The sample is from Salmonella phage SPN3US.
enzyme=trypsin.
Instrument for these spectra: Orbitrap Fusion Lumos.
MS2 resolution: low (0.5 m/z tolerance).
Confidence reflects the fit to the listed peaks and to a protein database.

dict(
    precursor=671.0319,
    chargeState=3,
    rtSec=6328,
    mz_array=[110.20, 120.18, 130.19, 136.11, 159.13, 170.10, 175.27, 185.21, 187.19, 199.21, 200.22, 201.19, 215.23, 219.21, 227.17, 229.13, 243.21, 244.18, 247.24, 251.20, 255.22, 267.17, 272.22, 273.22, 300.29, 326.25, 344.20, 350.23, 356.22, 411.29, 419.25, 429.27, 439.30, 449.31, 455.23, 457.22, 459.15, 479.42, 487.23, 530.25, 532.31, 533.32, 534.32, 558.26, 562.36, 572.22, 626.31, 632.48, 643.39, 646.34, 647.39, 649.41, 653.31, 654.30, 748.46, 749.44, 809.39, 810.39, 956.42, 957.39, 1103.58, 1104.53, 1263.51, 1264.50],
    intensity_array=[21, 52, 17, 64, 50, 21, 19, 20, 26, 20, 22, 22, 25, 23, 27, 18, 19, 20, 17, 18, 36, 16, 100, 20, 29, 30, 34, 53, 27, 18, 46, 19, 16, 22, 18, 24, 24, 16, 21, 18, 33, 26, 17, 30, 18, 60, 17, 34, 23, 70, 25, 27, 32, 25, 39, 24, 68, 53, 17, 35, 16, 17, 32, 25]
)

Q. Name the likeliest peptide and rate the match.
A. WLVLHVPEEVYNLFPR (very high, 99%)

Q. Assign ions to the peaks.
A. 110.20 [imm(H)] | 120.18 [imm(F)] | 136.11 [imm(Y)] | 159.13 [imm(W)] | 272.22 [y2] | 300.29 [b2] | 419.25 [y3] | 532.31 [y4] | 632.48 [y10++] | 646.34 [y5] | 647.39 [y5 iso1] | 649.41 [b5] | 748.46 [b6] | 749.44 [b6 iso1] | 809.39 [y6] | 1103.58 [b9] | 1263.51 [y10] | 1264.50 [y10 iso1]

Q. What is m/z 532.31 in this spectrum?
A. The peak at m/z 532.31 belongs to y4, i.e. the last 4 residues (LFPR), charge 1+.

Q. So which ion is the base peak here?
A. The signal at m/z 272.22 corresponds to y2, namely the last 2 residues (PR), charge 1+.

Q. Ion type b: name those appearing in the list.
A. b2, b5, b6 and b9.

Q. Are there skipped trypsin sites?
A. The peptide contains none.